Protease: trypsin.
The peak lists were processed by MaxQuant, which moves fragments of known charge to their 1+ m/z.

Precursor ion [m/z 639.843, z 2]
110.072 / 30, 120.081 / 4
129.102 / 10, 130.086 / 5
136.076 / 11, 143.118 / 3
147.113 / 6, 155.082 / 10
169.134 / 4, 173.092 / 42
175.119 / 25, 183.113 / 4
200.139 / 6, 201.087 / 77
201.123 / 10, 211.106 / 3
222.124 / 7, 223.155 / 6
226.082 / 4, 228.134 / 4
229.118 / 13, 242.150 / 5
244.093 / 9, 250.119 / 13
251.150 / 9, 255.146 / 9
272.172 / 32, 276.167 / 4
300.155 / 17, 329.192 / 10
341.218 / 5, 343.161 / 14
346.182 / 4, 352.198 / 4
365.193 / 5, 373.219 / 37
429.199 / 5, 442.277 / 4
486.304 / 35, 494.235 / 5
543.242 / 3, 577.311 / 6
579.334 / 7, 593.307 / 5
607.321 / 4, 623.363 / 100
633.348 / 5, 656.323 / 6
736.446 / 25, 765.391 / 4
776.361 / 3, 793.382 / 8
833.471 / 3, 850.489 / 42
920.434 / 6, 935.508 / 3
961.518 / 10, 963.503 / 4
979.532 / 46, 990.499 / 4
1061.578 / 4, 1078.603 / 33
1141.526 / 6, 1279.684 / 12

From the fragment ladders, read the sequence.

Neutral precursor mass: 1277.671 Da, from m/z 639.843 at charge 2+.

y ions, from the C-terminus, starting at water plus a proton (19.018):
y1 175.119: +156.101 = R
y2 272.172: +97.053 = P
y3 373.219: +101.047 = T
y4 486.304: +113.085 = L/I
y5 623.363: +137.059 = H
y6 736.446: +113.083 = L/I
y7 850.489: +114.043 = N
y8 979.532: +129.043 = E
y9 1078.603: +99.071 = V
Delta (MH+ - last y): 200.08 = possibly A + E (order not shown)

With a proton (1.007) as the starting point, the b ladder from the N-terminus reads:
b2 201.087: +200.080 = possibly A + E (order not shown)
b3 300.155: +99.068 = V
b4 429.199: +129.044 = E
b5 543.242: +114.043 = N
b6 656.323: +113.081 = L/I
b7 793.382: +137.059 = H

What the steps support is (200.080 Da)VENLHLTPR; they leave the rest open. Each L may be isoleucine.

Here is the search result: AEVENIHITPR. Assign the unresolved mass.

Gap 200.080 -> AE (200.080)
Its calculated mass is 1277.673 Da, and the precursor gives 1277.671.

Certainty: 99%
Fragment assignments:
110.072: imm(H)
173.092: a2
175.119: y1
200.139: int(NI-CO)
201.087: b2
201.123: int(EV-CO)
211.106: int(EV-H2O)
223.155: int(IH-CO)
226.082: int(EN-H2O)
228.134: int(NI)
229.118: int(EV)
244.093: int(EN)
251.150: int(IH)
255.146: y2-NH3
272.172: y2
300.155: b3
343.161: int(VEN)
352.198: int(HIT)
365.193: int(NIH)
373.219: y3
429.199: b4
486.304: y4
494.235: int(ENIH)
543.242: b5
623.363: y5
656.323: b6
736.446: y6
765.391: a7
776.361: b7-NH3
793.382: b7
850.489: y7
961.518: y8-H2O
979.532: y8
1061.578: y9-NH3
1078.603: y9